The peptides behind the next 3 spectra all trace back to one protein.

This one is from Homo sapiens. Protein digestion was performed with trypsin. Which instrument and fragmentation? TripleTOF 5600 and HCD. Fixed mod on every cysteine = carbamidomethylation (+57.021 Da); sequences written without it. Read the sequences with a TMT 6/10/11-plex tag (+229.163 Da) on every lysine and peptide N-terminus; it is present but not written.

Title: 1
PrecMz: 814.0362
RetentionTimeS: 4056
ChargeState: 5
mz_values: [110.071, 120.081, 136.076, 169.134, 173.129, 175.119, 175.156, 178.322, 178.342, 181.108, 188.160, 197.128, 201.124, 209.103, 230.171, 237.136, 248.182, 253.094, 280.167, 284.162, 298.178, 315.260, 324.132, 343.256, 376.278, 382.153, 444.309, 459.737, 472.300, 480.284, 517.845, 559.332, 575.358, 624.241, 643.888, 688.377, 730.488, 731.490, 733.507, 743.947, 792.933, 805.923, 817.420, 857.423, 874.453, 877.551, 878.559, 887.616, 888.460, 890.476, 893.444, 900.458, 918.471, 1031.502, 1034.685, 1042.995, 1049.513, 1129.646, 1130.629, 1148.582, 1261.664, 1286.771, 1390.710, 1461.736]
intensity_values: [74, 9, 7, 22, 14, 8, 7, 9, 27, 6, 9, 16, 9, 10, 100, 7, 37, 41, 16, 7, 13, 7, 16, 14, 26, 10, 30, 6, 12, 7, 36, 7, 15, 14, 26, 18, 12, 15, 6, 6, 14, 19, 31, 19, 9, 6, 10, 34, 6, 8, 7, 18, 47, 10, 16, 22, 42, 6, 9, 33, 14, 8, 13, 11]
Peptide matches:
1) LESEETMVLEAHDAQGDVPVTVTVHDFPGKK: 99%
Ions assigned: 230.171 = whole tag; 110.071 = imm(H); 918.471 = b6; 1049.513 = b7; 253.094 = int. HD; 517.845 = y5^2; 887.616 = y4; 1148.582 = b8; 817.420 = b5; 444.309 = y4^2; 376.278 = y1; 643.888 = y7^2; 169.134 = int. VP-CO; 1042.995 = b17^2; 857.423 = b13^2; 688.377 = b4; 900.458 = b6-H2O; 197.128 = int. VP; 1034.685 = y5; 280.167 = int. PVT-H2O; 324.132 = int. AHD; 575.358 = y6^2; 173.129 = int. VT-CO; 343.256 = b1; 1261.664 = b9; 1390.710 = b10; 298.178 = int. PVT; 472.300 = b2; 1461.736 = b11; 209.103 = int. AH; 1031.502 = b7-H2O; 201.124 = int. VT; 120.081 = imm(F); 1286.771 = y7; 890.476 = a6; 315.260 = a1; 559.332 = b3; 237.136 = int. VH; 181.108 = int. AH-CO; 743.947 = y9^2

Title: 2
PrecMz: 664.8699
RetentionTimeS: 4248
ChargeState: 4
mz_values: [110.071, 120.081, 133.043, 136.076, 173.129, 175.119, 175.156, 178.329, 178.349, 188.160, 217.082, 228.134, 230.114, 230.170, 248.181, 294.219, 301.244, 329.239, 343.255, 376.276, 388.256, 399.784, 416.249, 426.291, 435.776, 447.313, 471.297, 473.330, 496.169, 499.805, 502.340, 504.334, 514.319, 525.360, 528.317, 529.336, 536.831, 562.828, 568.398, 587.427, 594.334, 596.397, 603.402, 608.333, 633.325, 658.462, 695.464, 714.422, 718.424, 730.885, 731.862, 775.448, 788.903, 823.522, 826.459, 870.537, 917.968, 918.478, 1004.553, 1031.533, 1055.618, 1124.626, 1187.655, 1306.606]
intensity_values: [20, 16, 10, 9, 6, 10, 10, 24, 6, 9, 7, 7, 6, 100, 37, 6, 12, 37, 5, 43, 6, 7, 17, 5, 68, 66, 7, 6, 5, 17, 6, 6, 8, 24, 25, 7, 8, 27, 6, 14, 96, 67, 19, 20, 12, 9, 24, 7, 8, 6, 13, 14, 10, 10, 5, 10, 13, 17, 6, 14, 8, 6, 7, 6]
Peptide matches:
1) VPVAVQGEDTVQSLTQGDGVAK: 99%
Ions assigned: 230.170 = whole tag; 594.334 = y10-NH3^2; 596.397 = b4; 447.313 = y2; 376.276 = y1; 329.239 = b1; 525.360 = b3; 695.464 = b5; 603.402 = y4; 775.448 = y6; 301.244 = a1; 823.522 = b6; 718.424 = y5; 228.134 = int. GVA; 1187.655 = y10-NH3; 568.398 = a4; 1124.626 = b9; 1004.553 = y8; 426.291 = b2

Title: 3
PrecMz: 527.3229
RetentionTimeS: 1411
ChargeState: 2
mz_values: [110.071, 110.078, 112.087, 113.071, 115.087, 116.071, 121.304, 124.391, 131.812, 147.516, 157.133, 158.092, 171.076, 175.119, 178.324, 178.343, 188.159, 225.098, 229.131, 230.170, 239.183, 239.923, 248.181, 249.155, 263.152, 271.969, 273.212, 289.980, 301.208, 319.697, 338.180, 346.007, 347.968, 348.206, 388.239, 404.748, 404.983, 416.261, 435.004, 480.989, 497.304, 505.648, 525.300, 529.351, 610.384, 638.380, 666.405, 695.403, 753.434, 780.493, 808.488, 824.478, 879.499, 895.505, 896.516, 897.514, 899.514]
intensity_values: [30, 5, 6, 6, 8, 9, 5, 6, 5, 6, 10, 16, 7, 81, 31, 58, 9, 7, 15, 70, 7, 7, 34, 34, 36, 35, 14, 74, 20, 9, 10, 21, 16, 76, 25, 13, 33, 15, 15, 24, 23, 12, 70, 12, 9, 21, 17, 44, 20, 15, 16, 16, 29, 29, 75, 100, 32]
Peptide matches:
1) ASHLGLAR: 99%
Ions assigned: 175.119 = y1; 348.206 = b5^2; 230.170 = whole tag; 525.300 = b3; 695.403 = b5; 110.071 = imm(H); 388.239 = b2; 497.304 = a3; 638.380 = b4; 301.208 = b1; 753.434 = y7; 666.405 = y6; 808.488 = b6; 158.092 = y1-NH3; 780.493 = a6; 416.261 = y4; 229.131 = y2-NH3; 273.212 = a1; 404.748 = b6^2; 529.351 = y5; 338.180 = int. SHL; 610.384 = a4; 319.697 = b4^2; 112.087 = imm(R-NH3)

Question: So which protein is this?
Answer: Complement C3 (C3, P01024).